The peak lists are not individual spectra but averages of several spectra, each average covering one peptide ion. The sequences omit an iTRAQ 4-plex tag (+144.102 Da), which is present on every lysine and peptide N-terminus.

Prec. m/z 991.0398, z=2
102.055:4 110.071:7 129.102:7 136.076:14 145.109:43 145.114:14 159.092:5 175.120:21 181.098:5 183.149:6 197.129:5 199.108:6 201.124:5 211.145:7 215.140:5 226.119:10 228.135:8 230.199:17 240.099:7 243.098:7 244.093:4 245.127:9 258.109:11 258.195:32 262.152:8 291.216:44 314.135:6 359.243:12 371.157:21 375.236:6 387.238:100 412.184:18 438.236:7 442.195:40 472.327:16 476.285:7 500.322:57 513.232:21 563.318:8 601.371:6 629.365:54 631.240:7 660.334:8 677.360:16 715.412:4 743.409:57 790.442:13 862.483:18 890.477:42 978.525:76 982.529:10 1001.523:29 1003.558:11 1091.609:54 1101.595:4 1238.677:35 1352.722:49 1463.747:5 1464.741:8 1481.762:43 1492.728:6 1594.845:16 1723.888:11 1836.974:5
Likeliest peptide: IEIENFISTINSTISR (near certain, 99%)
Molecular formula: C84[13C]3H145N22[15N]O29 | Matched intensity: 74% | Backbone bonds with an ion: 14 of 15
Peak labels:
387.24,b2
978.53,y9
743.41,b5
500.32,b3
1091.61,y10
629.37,b4
1352.72,y12
145.11,cleaved tag
1481.76,y13
890.48,b6
1238.68,y11
258.20,b1
175.12,y1
862.48,a6
230.20,a1
1594.85,y14
677.36,y6
472.33,a3
790.44,y7
359.24,a2
1003.56,b7
1723.89,y15
982.53,parent-NH3(2+)
245.13,y2-NH3
228.14,IN internal
262.15,y2
563.32,y5
660.33,y6-NH3
1464.74,y13-NH3
476.29,y4
601.37,a4
375.24,y3
1463.75,y13-H2O
215.14,TI internal
201.12,IS internal
197.13,TI-H2O internal
244.09,EN internal
102.06,imm. E
715.41,a5

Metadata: In terms of species, the sample is from Plasmodium falciparum. Fragmentation method: HCD.